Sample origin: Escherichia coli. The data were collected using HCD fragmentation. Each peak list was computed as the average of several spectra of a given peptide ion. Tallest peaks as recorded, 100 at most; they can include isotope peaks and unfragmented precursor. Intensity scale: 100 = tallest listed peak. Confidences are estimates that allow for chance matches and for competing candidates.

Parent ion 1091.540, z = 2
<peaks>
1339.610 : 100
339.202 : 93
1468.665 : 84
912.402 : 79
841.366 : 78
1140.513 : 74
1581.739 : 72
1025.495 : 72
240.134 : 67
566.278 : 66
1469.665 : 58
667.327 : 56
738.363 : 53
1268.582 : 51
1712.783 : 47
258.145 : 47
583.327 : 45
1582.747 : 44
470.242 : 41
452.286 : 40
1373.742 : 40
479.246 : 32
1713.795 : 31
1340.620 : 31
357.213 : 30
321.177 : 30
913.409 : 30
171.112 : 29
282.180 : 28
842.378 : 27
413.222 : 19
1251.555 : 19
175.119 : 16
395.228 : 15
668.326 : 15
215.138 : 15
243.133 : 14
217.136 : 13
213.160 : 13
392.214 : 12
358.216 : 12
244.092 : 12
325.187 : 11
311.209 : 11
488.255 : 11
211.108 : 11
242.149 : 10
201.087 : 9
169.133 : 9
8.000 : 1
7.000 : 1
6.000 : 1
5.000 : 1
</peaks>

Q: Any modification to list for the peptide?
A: None.

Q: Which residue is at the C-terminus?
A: Lysine [K].

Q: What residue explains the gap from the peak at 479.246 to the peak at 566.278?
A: Subtraction gives 87.032, which matches the residue mass of serine (S) (87.032).

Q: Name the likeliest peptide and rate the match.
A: GLSVLMLEAQDLACATSSASSK
P(correct): 0.99
Runners-up: n/a

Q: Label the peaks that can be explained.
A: b2 (171.112) | int. EA (201.087) | int. VL (213.160) | int. LE-CO (215.138) | b3-H2O (240.134) | int. LE (243.133) | int. QD (244.092) | b3 (258.145) | y3 (321.177) | b4-H2O (339.202) | b4 (357.213) | int. LML (358.216) | y4 (392.214) | b5-H2O (452.286) | y5 (479.246) | y6 (566.278) | b6-H2O (583.327) | y7 (667.327) | y7 13C (668.326) | y8 (738.363) | y9 (841.366) | y9 13C (842.378) | y10 (912.402) | y10 13C (913.409) | y11 (1025.495) | y12 (1140.513) | y13-NH3 (1251.555) | y13 (1268.582) | y14 (1339.610) | y14 13C (1340.620) | y15 (1468.665) | y15 13C (1469.665) | y16 (1581.739) | y16 13C (1582.747) | y17 (1712.783) | y17 13C (1713.795)

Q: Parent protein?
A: Aerobic glycerol-3-phosphate dehydrogenase (glpD, P13035), residues 26 to 47.